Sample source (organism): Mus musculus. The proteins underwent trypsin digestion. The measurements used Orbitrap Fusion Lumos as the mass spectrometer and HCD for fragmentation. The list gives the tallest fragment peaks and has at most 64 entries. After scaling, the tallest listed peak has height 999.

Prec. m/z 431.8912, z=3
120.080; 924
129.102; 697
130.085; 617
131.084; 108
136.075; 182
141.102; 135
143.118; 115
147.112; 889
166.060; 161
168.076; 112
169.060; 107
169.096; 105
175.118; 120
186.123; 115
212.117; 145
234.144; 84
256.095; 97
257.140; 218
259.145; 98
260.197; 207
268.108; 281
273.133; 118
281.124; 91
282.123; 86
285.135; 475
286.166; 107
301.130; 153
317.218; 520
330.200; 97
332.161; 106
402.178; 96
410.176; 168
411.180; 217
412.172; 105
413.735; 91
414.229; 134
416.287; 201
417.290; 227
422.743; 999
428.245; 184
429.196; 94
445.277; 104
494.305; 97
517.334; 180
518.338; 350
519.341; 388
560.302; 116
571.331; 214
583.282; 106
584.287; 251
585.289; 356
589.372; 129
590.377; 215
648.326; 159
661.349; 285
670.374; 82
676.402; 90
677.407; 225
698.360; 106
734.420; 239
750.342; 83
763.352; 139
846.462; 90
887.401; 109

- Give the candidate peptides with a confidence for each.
  - FHYK(+57.02)TDQGIK (0.90)

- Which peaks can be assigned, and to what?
  120.08 -> Imm-F, 129.10 -> y1-H2O, 130.09 -> y1-NH3, 136.08 -> Imm-Y, 147.11 -> y1, 257.14 -> a2, 260.20 -> y2, 285.14 -> b2, 317.22 -> y3, 428.25 -> y4-NH3, 445.28 -> y4, 560.30 -> y5, 661.35 -> y6, 846.46 -> y7